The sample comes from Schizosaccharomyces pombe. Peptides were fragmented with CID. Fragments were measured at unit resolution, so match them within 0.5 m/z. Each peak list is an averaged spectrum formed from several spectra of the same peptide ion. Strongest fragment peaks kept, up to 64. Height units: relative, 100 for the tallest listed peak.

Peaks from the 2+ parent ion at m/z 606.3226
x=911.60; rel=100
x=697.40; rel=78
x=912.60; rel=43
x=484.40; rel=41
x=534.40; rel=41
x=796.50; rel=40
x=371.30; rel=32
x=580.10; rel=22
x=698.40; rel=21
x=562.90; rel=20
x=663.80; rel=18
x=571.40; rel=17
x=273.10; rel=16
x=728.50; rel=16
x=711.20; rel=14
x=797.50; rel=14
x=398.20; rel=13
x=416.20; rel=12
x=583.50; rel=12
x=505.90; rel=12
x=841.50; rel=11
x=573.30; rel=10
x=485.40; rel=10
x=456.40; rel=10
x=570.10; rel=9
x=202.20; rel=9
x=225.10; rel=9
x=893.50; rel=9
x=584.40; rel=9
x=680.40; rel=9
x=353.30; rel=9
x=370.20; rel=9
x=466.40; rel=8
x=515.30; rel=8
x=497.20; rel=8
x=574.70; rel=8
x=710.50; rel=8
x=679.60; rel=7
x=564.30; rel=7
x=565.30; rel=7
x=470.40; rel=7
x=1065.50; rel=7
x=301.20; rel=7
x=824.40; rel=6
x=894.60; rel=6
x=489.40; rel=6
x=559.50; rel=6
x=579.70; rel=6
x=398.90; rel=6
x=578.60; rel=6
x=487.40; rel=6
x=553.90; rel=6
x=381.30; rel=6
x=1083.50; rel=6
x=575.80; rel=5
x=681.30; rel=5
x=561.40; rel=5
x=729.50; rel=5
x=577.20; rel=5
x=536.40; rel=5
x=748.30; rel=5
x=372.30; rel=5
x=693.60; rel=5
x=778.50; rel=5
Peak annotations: y_3 371.30 | y_4 484.40 | y_5 583.50 | y_6 697.40 | y_7 796.50 | y_7²⁺ 398.90 | y_8 911.60 | y_8²⁺ 456.40 | y_9²⁺ 505.90 | y_10²⁺ 534.40 | y_11²⁺ 562.90 | b_3 202.20 | b_4 301.20 | b_5 416.20 | b_6 515.30 | b_8 728.50 | b_9 841.50 | b_11 1065.50 | y_3-H2O 353.30 | y_4-H2O 466.40 | y_6-H2O 679.60 | y_6-NH3 680.40 | y_7-H2O 778.50 | y_8-H2O 893.50 | b_5-H2O 398.20 | b_8-H2O 710.50 | b_9-NH3 824.40 | a_4 273.10 | a_6 487.40 | b_6-H2O or y_9-H2O²⁺ 497.20 | y_3 isotope 372.30 | y_4 isotope 485.40 | y_6 isotope 698.40 | b_8 isotope 729.50 | y_7 isotope 797.50 | y_8 isotope 912.60
Best candidate: SGGVDVNVISHK, probability 0.99
Modified residues: none
Chemical formula: C51H86N16O18
Backbone bonds with an ion: 10 of 11
Protein: Actin-related protein 3 (act2, P32390)
Location: 369-380
Order taken from the database: S10-H11